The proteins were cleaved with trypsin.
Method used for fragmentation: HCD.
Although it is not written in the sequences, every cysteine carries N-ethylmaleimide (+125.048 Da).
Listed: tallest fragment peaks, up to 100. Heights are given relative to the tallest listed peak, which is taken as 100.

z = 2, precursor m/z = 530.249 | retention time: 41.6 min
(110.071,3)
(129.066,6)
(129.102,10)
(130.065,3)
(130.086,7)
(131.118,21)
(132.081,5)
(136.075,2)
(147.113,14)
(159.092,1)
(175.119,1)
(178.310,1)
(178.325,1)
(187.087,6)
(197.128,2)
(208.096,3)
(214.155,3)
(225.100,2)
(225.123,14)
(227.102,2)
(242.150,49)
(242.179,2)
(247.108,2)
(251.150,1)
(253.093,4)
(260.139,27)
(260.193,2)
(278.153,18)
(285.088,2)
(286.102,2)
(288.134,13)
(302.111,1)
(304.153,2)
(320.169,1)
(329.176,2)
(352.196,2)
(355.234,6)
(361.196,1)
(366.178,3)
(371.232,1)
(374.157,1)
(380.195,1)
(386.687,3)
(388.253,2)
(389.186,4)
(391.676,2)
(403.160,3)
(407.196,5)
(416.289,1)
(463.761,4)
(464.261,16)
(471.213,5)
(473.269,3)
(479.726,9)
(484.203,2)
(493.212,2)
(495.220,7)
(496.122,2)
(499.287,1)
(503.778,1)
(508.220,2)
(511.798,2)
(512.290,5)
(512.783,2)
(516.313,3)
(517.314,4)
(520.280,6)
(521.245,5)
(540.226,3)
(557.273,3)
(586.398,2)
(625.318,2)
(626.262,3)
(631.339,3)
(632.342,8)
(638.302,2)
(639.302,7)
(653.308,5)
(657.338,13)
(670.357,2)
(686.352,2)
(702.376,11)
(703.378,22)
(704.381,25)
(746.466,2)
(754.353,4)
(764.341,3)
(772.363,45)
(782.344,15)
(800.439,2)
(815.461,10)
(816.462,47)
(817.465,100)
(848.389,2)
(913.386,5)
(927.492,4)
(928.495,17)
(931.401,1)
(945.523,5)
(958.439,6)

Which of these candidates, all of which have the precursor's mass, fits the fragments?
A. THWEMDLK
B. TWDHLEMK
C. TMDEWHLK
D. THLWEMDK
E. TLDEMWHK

TWDHLEMK, candidate B. b and y ions with a match: 5 for A, 16 for B, 5 for C, 5 for D and 4 for E.

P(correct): 99%
Assigned peaks:
Imm-H	110.071
y_1-H2O	129.102
y_1-NH3	130.086
y_1	147.113
Imm-W	159.092
a_2	260.139
y_2	278.153
b_2	288.134
y_5-H2O²⁺	320.169
y_5²⁺	329.176
internal DHL	366.178
internal HLE	380.195
y_6²⁺	386.687
y_3-H2O	389.186
b_6²⁺	391.676
b_3	403.160
y_3	407.196
y_7-NH3²⁺	471.213
y_7²⁺	479.726
internal DHLE	495.220
y_4	520.280
precursor-H2O²⁺	521.245
b_5	653.308
y_5	657.338
y_6-H2O	754.353
b_6-H2O	764.341
y_6	772.363
b_6	782.344
b_7	913.386
y_7	958.439
Probable second peptide in the scan: LQLADQQLK, charge 2, m/z 528.81; its peaks: b_2 242.150, b_3 355.234, y_3 388.253, y_4 516.313, y_5 631.339, y_6 702.376, y_7 815.461